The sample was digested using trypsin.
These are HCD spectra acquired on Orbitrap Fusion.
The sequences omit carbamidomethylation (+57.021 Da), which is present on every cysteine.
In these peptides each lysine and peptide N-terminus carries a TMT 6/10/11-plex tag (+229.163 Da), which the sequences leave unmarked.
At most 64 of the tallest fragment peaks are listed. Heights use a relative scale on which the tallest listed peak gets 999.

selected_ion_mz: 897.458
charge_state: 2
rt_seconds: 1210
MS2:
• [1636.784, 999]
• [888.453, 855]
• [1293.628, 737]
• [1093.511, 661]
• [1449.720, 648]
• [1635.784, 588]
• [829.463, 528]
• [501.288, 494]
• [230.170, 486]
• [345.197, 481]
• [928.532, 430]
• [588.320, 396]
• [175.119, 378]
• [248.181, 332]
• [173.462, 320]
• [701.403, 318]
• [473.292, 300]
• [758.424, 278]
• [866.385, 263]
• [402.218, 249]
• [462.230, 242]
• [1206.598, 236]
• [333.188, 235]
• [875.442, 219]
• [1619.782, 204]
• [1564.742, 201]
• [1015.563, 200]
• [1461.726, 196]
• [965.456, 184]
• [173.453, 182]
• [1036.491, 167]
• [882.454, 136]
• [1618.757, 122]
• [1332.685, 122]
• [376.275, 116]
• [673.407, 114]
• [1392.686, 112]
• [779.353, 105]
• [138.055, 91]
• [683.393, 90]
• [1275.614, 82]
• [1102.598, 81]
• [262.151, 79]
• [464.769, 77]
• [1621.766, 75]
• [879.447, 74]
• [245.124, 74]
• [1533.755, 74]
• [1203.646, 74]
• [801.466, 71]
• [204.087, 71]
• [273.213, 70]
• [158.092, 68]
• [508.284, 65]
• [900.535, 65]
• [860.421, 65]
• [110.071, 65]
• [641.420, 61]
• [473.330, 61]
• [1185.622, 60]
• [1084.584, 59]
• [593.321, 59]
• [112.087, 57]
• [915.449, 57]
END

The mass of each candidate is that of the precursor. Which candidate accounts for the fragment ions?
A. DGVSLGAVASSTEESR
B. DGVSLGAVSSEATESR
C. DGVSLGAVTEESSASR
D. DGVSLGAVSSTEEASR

Choice D, DGVSLGAVSSTEEASR. Matched ions (b and y): 19 for A, 22 for B, 21 for C and 27 for D.

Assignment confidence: 99%
Assigned peaks: 112.087 -> R-NH3 immonium | 158.092 -> y1-NH3 | 175.119 -> y1 | 230.170 -> cleaved tag | 245.124 -> y2-NH3 | 262.151 -> y2 | 333.188 -> y3 | 345.197 -> b1 | 402.218 -> b2 | 462.230 -> y4 | 473.292 -> a3 | 501.288 -> b3 | 588.320 -> b4 | 673.407 -> a5 | 683.393 -> b5-H2O | 701.403 -> b5 | 758.424 -> b6 | 779.353 -> y7 | 801.466 -> a7 | 829.463 -> b7 | 866.385 -> y8 | 888.453 -> p-H2O^2 | 900.535 -> a8 | 928.532 -> b8 | 965.456 -> y9 | 1015.563 -> b9 | 1036.491 -> y10 | 1084.584 -> b10-H2O | 1093.511 -> y11 | 1102.598 -> b10 | 1185.622 -> b11-H2O | 1203.646 -> b11 | 1206.598 -> y12 | 1275.614 -> y13-H2O | 1293.628 -> y13 | 1332.685 -> b12 | 1392.686 -> y14 | 1449.720 -> y15 | 1461.726 -> b13 | 1619.782 -> b15